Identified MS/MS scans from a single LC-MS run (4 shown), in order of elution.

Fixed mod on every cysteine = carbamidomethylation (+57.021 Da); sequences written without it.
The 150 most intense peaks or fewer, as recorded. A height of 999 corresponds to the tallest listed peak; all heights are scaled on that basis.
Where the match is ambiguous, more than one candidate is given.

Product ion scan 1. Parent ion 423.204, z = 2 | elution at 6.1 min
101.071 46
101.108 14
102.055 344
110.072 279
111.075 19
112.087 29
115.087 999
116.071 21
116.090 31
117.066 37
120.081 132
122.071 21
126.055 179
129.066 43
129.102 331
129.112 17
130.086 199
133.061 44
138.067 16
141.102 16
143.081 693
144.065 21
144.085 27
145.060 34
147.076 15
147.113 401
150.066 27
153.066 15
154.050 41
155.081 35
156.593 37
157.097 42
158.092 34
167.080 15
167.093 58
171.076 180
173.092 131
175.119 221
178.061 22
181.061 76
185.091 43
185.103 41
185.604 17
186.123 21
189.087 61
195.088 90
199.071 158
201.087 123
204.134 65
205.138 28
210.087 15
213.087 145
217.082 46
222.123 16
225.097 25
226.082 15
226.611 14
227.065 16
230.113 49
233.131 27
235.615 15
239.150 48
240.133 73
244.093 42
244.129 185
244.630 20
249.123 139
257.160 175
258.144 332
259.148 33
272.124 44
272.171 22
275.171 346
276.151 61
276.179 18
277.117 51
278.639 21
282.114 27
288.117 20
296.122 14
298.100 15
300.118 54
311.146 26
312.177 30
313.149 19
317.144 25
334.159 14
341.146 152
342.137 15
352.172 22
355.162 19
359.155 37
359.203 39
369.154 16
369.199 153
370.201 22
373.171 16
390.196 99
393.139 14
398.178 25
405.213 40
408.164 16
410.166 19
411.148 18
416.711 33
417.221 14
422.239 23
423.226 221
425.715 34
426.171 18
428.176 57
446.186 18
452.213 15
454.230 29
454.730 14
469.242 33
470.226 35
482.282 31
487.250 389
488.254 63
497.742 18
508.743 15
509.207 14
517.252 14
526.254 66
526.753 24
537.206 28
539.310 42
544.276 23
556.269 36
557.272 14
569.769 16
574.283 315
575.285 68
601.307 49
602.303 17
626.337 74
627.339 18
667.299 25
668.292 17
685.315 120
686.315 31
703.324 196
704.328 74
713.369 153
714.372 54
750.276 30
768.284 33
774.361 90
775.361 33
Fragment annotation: a2 = 115.087, b2 = 143.081, y1 = 147.113, y4 = 487.250, y2 = 275.171, immonium E = 102.055, y2-17 = 258.144, y1-18 = 129.102, y5 = 574.283, y1-17 = 130.086, y6 = 703.324, y4^2 = 244.129, y2-18 = 257.160, int. ES-18 = 199.071, b4-18 = 341.146, int. PD = 213.087, int. AE-28 = 173.092, int. AE = 201.087, y6-18 = 685.315, y3 = 390.196, y7 = 774.361, y6 isotope = 704.328, y5 isotope = 575.285, y4 isotope = 488.254, int. ES-28 = 189.087, int. SPDQ = 428.176, int. SPD = 300.118, int. ES = 217.082, immonium Q = 101.071, b3 = 272.124, int. SP = 185.091, int. SP-28 = 157.097, int. DQ = 244.093, b4 = 359.155, y5-18 = 556.269, y4-17 = 470.226, y4-18 = 469.242, y7 isotope = 775.361, y2-17 isotope = 259.148, a2 isotope = 116.090, y6-18 isotope = 686.315, b2 isotope = 144.085, y5-18^2 = 278.639, int. AES = 288.117, y4^2 isotope = 244.630, y3-17 = 373.171, y4-17^2 = 235.615, int. SP-18 = 167.080, y5-18 isotope = 557.272, immonium K = 101.108
Best candidate: AAESPDQK
Confidence in the match: 0.99

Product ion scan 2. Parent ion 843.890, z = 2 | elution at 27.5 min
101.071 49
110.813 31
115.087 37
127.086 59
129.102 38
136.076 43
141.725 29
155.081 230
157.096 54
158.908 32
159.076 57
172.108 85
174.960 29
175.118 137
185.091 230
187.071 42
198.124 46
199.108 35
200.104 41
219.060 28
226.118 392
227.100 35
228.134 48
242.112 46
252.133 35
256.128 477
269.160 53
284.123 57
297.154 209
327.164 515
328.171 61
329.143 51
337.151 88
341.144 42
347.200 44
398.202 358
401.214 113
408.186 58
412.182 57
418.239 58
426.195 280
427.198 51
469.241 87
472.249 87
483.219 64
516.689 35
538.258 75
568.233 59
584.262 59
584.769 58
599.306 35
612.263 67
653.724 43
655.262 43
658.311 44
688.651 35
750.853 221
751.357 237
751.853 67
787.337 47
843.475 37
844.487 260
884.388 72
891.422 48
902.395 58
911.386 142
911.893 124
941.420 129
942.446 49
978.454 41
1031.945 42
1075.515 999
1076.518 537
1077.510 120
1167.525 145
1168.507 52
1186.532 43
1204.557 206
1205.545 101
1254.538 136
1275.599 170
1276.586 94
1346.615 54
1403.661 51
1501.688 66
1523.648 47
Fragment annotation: y10 = 1075.515, y10 isotope = 1076.518, a3 = 256.128, int. PGA = 226.118, int. PGAAE = 426.195, y15^2 isotope = 751.357, y15^2 = 750.853, int. PGAA = 297.154, y11 = 1204.557, y12 = 1275.599, y1 = 175.118, y4-17 = 401.214, y10^2 = 538.258, y15^2 2nd isotope = 751.853, b7 = 612.263, b6 = 483.219, a7 = 584.262, y4 = 418.239, b3 = 284.123, a2 = 159.076, b5 = 412.182, y13 = 1346.615, int. GAAE = 329.143, int. PGAAE isotope = 427.198, y14 = 1403.661, y8 = 891.422, y3 = 347.200, y11-18 = 1186.532, b4 = 341.144, b2 = 187.071, int. GAA = 200.104, y9 = 978.454
Best candidate: GEPGAAEPSACLEAATR
Confidence in the match: 0.99

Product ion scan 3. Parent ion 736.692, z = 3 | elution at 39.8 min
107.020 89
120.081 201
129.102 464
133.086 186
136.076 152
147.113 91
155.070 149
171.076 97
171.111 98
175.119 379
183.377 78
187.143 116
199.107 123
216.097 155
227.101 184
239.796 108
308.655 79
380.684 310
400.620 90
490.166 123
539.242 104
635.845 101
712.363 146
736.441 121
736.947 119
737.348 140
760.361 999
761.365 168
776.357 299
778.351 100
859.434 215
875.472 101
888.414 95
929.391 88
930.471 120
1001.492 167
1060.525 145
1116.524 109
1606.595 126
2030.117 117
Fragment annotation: y6 = 760.361, y1 = 175.119, y6^2 = 380.684, y7 = 859.434, y6 isotope = 761.365, y9 = 1001.492, b10 = 1060.525, b5-18 = 490.166, y8 = 930.471
Best candidate: GDTSM(+15.99)LKPTLM(+15.99)AAVPEIMDR
Confidence in the match: 0.90

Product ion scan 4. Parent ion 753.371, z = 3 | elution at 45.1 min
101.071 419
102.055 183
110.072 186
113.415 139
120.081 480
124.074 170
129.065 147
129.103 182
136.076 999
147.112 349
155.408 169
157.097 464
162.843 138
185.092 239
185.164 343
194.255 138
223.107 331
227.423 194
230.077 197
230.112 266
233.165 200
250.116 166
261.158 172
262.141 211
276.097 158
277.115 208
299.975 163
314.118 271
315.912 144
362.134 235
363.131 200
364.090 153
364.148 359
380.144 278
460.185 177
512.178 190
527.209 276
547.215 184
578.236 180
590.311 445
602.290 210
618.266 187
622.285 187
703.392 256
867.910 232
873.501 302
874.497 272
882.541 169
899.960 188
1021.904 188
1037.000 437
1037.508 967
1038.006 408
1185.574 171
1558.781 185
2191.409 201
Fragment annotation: immonium Y = 136.076, immonium F = 120.081, y5 = 590.311, immonium Q = 101.071, int. SEF = 364.148, y1 = 147.112, a2 = 223.107, y8 = 873.501, b3 = 380.144, b4 = 527.209, y8 isotope = 874.497, y6 = 703.392, b3-18 = 362.134, y2 = 262.141, int. SM(+15.99)Q = 363.131, b5-18 = 622.285, int. PSM(+15.99)QS = 547.215, immonium E = 102.055, y1-18 = 129.103, int. PSM(+15.99)Q = 460.185
Best candidate: YSEFLPSM(+15.99)QSAQGLITQVDK
Confidence in the match: 0.90

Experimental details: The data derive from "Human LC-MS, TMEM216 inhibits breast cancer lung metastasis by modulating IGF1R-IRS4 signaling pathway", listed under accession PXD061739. In terms of species, the sample is from Homo sapiens. Conditions of this sample: strain: 293FT; material: cells; genotype: Flag-TMEM216 expression; treatment: Flag pull-down, bait TMEM216; extract: anti-Flag affinity eluate, SDS-PAGE gel band. Digestion enzyme: trypsin. Fragmentation by HCD; spectra measured on Q Exactive.